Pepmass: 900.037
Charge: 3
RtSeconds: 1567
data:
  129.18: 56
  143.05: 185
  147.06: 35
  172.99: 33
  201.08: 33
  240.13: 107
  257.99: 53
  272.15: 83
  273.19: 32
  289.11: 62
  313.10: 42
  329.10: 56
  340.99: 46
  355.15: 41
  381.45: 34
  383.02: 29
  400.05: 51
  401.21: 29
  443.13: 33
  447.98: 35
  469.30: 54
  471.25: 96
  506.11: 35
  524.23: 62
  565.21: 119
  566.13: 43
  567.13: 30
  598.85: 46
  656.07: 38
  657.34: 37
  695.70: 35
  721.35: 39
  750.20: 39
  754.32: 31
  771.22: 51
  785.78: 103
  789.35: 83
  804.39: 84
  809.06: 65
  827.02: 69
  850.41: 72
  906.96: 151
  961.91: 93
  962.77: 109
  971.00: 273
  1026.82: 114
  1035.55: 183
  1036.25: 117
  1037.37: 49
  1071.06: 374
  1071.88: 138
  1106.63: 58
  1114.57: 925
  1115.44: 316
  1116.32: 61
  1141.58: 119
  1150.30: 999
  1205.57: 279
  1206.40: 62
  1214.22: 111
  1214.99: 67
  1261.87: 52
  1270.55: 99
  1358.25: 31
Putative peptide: AAEQASAEQNEEEDEEEEDFRSR - 99%
PTMs: none; Chemical formula: C106H160N32O51; Monoisotopic mass: 2697.0910 Da; Share of listed intensity explained: 54%; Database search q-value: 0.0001; Precursor neutral mass: 2697.089 Da
What each peak is: 143.05 b2 | 272.15 b3 | 471.25 b5 | 565.21 y4 or b11 2+ | 785.78 y12 2+ | 906.96 y14 2+ | 961.91 y15-H2O 2+ | 971.00 y15 2+ | 1026.82 y16-H2O 2+ or y16-NH3 2+ | 1035.55 y16 2+ | 1071.06 y17 2+ | 1114.57 y18 2+ | 1150.30 y19 2+ | 1214.22 y20 2+

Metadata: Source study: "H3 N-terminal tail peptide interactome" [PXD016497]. Taxonomy: Xenopus laevis. Sample details: material: egg extract; extract: biotinylated H3.3 N-terminal tail peptide pull-down, streptavidin beads. Digestion of the proteins employed trypsin. Measured on Orbitrap Fusion (HCD). Fragments were measured at unit resolution, so match them within 0.5 m/z.